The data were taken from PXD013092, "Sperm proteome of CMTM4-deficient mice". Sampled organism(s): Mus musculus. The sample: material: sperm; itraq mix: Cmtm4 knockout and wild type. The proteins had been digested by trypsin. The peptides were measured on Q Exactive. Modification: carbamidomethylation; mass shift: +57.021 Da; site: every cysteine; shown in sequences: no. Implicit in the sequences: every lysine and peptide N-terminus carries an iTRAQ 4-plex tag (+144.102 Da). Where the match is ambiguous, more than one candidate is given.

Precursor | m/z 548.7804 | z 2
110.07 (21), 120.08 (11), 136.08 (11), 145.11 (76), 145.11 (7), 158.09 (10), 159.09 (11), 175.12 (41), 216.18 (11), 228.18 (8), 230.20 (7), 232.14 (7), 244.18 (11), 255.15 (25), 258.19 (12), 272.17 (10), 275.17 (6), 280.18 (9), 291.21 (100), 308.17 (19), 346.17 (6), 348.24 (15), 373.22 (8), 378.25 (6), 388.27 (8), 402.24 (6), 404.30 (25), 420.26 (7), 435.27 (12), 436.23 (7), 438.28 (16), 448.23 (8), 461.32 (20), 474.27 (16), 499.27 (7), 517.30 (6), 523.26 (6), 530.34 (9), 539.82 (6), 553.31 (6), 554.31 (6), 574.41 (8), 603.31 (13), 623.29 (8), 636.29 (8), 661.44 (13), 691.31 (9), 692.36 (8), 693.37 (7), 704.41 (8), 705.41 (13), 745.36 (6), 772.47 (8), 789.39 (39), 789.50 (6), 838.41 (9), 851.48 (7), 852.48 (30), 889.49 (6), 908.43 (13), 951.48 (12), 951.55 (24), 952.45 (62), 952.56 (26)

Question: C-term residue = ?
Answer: Arginine, written R.

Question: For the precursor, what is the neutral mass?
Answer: 1095.546 Da, calculated as (m/z − 1.00728) × 2.

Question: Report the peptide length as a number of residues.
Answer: 7 residues in total.

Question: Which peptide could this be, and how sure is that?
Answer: YWETTPR [99%]

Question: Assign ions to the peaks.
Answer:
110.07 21 unknown
120.08 11 unknown
136.08 11 imm. Y
145.11 76 intact tag
145.11 7 unknown
158.09 10 y1-NH3
159.09 11 imm. W
175.12 41 y1
216.18 11 unknown
228.18 8 unknown
230.20 7 unknown
232.14 7 unknown
244.18 11 unknown
255.15 25 y2-NH3
258.19 12 unknown
272.17 10 y2
275.17 6 unknown
280.18 9 a1
291.21 100 unknown
308.17 19 b1
346.17 6 unknown
348.24 15 unknown
373.22 8 y3
378.25 6 unknown
388.27 8 unknown
402.24 6 unknown
404.30 25 unknown
420.26 7 unknown
435.27 12 unknown
436.23 7 unknown
438.28 16 unknown
448.23 8 unknown
461.32 20 unknown
474.27 16 y4
499.27 7 unknown
517.30 6 unknown
523.26 6 unknown
530.34 9 unknown
539.82 6 unknown
553.31 6 unknown
554.31 6 unknown
574.41 8 unknown
603.31 13 y5
623.29 8 b3
636.29 8 unknown
661.44 13 unknown
691.31 9 unknown
692.36 8 unknown
693.37 7 unknown
704.41 8 unknown
705.41 13 unknown
745.36 6 unknown
772.47 8 unknown
789.39 39 y6
789.50 6 unknown
838.41 9 unknown
851.48 7 unknown
852.48 30 unknown
889.49 6 unknown
908.43 13 unknown
951.48 12 unknown
951.55 24 unknown
952.45 62 unknown
952.56 26 unknown

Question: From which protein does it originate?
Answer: Nurim (Nrm, Q8VC65), residues 115 to 121.

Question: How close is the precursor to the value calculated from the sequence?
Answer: With a calculated m/z of 548.7808, the error comes to -0.8 ppm.

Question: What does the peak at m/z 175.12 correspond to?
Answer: At m/z 175.12: y1, corresponding to the last residue (R), charge 1+.